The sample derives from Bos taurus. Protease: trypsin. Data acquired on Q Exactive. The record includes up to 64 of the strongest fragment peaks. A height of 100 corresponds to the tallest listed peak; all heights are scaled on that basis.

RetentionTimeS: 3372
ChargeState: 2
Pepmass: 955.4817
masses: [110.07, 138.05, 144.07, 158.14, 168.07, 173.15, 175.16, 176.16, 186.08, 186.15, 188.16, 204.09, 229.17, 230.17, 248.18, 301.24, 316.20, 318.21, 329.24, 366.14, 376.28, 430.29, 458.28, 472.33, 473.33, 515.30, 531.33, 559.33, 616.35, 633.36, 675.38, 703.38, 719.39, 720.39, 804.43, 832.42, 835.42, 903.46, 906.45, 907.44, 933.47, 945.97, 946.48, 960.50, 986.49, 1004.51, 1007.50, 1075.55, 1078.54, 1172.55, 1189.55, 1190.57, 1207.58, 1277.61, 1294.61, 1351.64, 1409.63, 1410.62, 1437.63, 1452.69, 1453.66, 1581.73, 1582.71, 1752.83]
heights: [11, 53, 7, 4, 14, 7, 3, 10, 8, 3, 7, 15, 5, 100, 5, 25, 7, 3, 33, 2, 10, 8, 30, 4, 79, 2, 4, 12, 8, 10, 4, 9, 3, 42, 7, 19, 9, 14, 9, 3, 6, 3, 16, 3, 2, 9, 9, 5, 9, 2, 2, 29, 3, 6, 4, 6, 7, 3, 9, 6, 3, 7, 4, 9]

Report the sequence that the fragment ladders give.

Taking the precursor at m/z 955.4817 with its charge of 2+, we get a neutral mass of 1908.949 Da.

y series | from C-terminus | start H2O + H+ (19.018):
y1 376.28: +357.26 = K(+229.16)
y2 473.33: +97.05 = P
y3 633.36: +160.03 = C(+57.02)
y4 720.39: +87.03 = S
y5 835.42: +115.03 = D
y6 906.45: +71.03 = A
y7 1007.50: +101.05 = T
y8 1078.54: +71.04 = A
y9 1207.58: +129.04 = E
y10 1294.61: +87.03 = S
y11 1351.64: +57.03 = G
y12 1452.69: +101.05 = T
y13 1581.73: +129.04 = E
Delta mass, final y ion to intact peptide (MH+): 328.23 = V with the terminal +229.16

The b-ion series, read from the N-terminus, with a start of 1.007 (one proton):
b1 329.24: +328.23 = V with the terminal +229.16
b2 458.28: +129.04 = E
b3 559.33: +101.05 = T
b4 616.35: +57.02 = G
b5 703.38: +87.03 = S
b6 832.42: +129.04 = E
b7 903.46: +71.04 = A
b8 1004.51: +101.05 = T
b9 1075.55: +71.04 = A
b10 1190.57: +115.02 = D
b11 1277.61: +87.04 = S
b12 1437.63: +160.02 = C(+57.02)
Final b -> MH+ less water: 454.32 = possibly K(+229.16) + P

The peptide (+229.16)-VETGSEATADSC(+57.02)PK(+229.16) is the match, with a theoretical mass of 1908.950 Da.

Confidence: 99%
Fragment matches: 376.28 [y1], 473.33 [y2], 633.36 [y3], 720.39 [y4], 835.42 [y5], 906.45 [y6], 1007.50 [y7], 1078.54 [y8], 1207.58 [y9], 1294.61 [y10], 1351.64 [y11], 1452.69 [y12], 1581.73 [y13], 329.24 [b1], 458.28 [b2], 559.33 [b3], 616.35 [b4], 703.38 [b5], 832.42 [b6], 903.46 [b7], 1004.51 [b8], 1075.55 [b9], 1190.57 [b10], 1277.61 [b11], 1437.63 [b12], 301.24 [a1], 430.29 [a2], 531.33 [a3], 675.38 [a5], 804.43 [a6], 1409.63 [a12], 946.48 [p-H2O²⁺], 230.17 [intact tag]